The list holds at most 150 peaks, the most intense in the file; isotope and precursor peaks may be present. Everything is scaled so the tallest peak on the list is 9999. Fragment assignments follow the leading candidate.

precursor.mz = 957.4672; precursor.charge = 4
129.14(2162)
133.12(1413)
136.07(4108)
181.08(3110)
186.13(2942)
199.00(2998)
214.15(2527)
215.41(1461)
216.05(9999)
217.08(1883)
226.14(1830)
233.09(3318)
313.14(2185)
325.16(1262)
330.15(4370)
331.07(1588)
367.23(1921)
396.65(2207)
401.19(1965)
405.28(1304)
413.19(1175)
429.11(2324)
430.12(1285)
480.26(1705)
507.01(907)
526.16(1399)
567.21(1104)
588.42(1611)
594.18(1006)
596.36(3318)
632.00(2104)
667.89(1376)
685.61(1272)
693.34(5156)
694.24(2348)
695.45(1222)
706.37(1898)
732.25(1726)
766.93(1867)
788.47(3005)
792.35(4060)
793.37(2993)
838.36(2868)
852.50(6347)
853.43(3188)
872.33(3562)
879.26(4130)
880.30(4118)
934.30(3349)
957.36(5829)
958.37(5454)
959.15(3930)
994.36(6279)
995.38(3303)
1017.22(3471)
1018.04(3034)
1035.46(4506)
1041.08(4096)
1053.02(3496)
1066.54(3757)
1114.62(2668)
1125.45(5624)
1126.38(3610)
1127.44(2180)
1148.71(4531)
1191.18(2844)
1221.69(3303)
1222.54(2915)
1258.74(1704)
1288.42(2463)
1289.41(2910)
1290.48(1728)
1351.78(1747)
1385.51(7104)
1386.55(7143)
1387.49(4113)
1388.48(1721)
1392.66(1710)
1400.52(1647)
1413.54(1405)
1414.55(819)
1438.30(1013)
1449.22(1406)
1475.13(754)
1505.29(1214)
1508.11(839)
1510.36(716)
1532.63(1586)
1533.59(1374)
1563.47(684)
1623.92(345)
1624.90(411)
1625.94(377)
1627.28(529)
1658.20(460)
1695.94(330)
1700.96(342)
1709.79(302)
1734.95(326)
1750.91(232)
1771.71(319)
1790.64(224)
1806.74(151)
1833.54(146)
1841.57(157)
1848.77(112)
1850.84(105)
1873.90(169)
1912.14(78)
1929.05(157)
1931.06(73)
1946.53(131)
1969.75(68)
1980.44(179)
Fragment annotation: 367.23 (y3+), 480.26 (y4+), 567.21 (y5+), 792.35 (y7+), 396.65 (y7++), 879.26 (y8+), 994.36 (y9+), 1125.45 (y10+), 1288.42 (y11+), 1385.51 (y12+), 693.34 (y12++), 1532.63 (y13+), 766.93 (y13++), 1695.94 (y14+), 1041.08 (y26+++), 216.05 (b2+), 330.15 (b3+), 429.11 (b4+), 1066.54 (b18++), 1221.69 (b20++), 1351.78 (b22++), 1475.13 (b24++), 129.14 (y1-H2O+), 199.00 (b2-NH3+), 313.14 (b3-NH3+), 1709.79 (b15-H2O+), 401.19 (a4+), 136.07 (imm. Y), 995.38 (y9+ isotope), 1126.38 (y10+ isotope), 1386.55 (y12+ isotope), 1533.59 (y13+ isotope)
Candidates, best first:
* SQNVYDILLTTDRAHYIQYFPYMDSPQSIGYK: confident
Chemical formula: C175H256N42O53S | Monoisotopic mass: 3825.8349 Da | Precursor mass error: +1.3 ppm | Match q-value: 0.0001 | Organism: Xenopus laevis | Observed mass: 3825.840 Da

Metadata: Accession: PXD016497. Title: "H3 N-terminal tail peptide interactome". Derived from Xenopus laevis. The proteins underwent trypsin digestion. The peptide ions were fragmented by HCD; the mass spectrometer was Orbitrap Fusion. Fragment tolerance: 0.5 m/z.